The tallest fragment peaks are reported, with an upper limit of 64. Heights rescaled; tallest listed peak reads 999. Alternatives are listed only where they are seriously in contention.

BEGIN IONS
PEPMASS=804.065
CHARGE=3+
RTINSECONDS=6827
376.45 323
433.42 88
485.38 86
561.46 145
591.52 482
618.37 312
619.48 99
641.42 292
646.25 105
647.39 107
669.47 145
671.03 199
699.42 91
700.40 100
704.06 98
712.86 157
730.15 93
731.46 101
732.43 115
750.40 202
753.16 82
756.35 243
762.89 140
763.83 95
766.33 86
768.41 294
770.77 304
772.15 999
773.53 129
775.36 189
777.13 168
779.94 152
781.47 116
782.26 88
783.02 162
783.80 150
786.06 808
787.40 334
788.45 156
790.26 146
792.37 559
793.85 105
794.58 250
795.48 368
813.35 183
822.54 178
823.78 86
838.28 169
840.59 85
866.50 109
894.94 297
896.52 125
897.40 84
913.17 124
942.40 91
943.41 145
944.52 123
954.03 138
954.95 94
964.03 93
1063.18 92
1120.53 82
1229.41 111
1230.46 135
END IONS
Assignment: IGGDAATTVNNNTPDFGFGGQK[TMT6plex], probability 99%
Molecular formula: C101[13C]4H161N28[15N]O36
Cleavages seen: 8 of 21
Source protein: Far upstream element-binding protein 2 (Khsrp, Q3U0V1)
Neutral mass: 2409.173 Da
Order taken from the database: I1-G2, G3-T7, T8-T13, P14-F16, G17-F18
Ions assigned: 376.45 y1, 485.38 b6 or y7 2+, 561.46 y3, 591.52 y9 2+, 618.37 y4, 619.48 y4 isotope, 768.41 b9-H2O, 786.06 b16-H2O 2+, 822.54 y6, 913.17 y15 2+, 954.03 b20 2+, 1120.53 y20 2+

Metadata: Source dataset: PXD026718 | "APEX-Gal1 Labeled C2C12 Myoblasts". The analysed material came from Mus musculus. Sample details: strain: C2C12; material: myoblast cells; treatment: APEX-galectin-1 proximity labeling; extract: streptavidin enrichment of biotinylated proteins. The proteins had been digested by trypsin. Which instrument and fragmentation? Orbitrap Fusion and CID. Low-resolution MS/MS; allow 0.5 m/z on fragment masses.